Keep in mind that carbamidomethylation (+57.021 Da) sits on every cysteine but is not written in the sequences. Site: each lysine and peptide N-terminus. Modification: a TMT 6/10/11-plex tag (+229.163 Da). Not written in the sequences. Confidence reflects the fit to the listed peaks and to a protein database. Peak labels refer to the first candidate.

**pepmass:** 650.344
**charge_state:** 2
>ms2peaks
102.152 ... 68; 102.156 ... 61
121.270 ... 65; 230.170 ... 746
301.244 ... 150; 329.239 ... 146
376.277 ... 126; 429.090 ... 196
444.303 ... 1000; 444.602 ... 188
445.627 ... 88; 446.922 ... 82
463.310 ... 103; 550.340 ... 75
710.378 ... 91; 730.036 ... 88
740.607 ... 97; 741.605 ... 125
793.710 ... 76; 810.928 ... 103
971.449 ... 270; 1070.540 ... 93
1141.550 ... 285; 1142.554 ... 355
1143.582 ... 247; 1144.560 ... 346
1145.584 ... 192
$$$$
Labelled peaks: 376.277 = y1 | 463.310 = y2 | 550.340 = y3 | 710.378 = y4 | 971.449 = y6 | 329.239 = b1 | 301.244 = a1 | 230.170 = intact tag
Best hit: VTCCSSK
Match confidence: 0.99
Chemical formula: C47[13C]8H96N12[15N]2O17S2
Share of listed intensity explained: 31%
Backbone bonds with an ion: 5 of 6
Source protein: GPRIN family member 3 (Gprin3, A0ABK0LZG4)
Taxon: Rattus norvegicus

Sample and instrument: This sample is of Rattus norvegicus origin. Recorded for this sample: strain: INS-1E; material: cell lysate; medium: Krebs-Ringer bicarbonate HEPES buffer; multiplexed conditions: high glucose 16.7 mM and low glucose 2.5 mM at 5, 30 and 60 min. The proteins had been digested by trypsin. MS instrument: LTQ Orbitrap Elite.